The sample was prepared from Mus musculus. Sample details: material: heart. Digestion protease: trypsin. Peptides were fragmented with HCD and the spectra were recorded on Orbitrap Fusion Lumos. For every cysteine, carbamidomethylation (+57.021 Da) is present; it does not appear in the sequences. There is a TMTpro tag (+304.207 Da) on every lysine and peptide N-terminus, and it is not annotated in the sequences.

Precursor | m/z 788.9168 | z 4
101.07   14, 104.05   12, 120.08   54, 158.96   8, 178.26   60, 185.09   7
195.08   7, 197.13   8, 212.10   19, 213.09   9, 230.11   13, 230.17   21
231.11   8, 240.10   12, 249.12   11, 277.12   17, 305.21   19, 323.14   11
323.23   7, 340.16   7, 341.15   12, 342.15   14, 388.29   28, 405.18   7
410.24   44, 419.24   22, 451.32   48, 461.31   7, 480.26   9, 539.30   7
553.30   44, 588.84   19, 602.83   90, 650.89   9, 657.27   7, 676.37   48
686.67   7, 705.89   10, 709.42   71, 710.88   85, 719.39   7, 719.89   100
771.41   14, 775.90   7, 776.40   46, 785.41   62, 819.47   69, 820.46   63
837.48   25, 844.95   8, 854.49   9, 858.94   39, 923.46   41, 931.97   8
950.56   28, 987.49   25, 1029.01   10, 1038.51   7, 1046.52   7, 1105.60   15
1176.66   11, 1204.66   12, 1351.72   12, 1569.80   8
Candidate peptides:
1) RIEGGSSNVFSMFEQTQIQE[Dehydrated]FK: high
Modified residues: dehydration on E20
Molecular formula: C128[13C]14H220N32[15N]4O42S
Intensity explained: 77%
Bonds covered: 12 of 21
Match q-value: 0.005
Precursor neutral mass: 3151.638 Da
Order taken from the database: R1-N8, T16-Q17, E20-F21
Peak annotations:
* 101.07 = imm(Q)
* 104.05 = imm(M)
* 120.08 = imm(F)
* 212.10 = int QE[Dehydrated]-CO
* 230.11 = int QT
* 240.10 = int QE[Dehydrated]
* 249.12 = int FE-CO
* 277.12 = int FE
* 305.21 = whole tag
* 405.18 = int FEQ
* 410.24 = y4-H2O++
* 419.24 = y4++
* 451.32 = y1
* 553.30 = b8++
* 602.83 = b9++
* 676.37 = b10++
* 709.42 = y3
* 710.88 = b11-H2O++
* 719.89 = b11++
* 776.40 = b12-H2O++
* 785.41 = b12++
* 819.47 = y4-H2O
* 820.46 = y4-NH3
* 837.48 = y4
* 858.94 = b13++
* 923.46 = b14++
* 950.56 = y5
* 987.49 = b15++
* 1029.01 = b16-H2O++
* 1105.60 = b8
* 1176.66 = a9
* 1204.66 = b9
* 1351.72 = b10
* 1569.80 = b12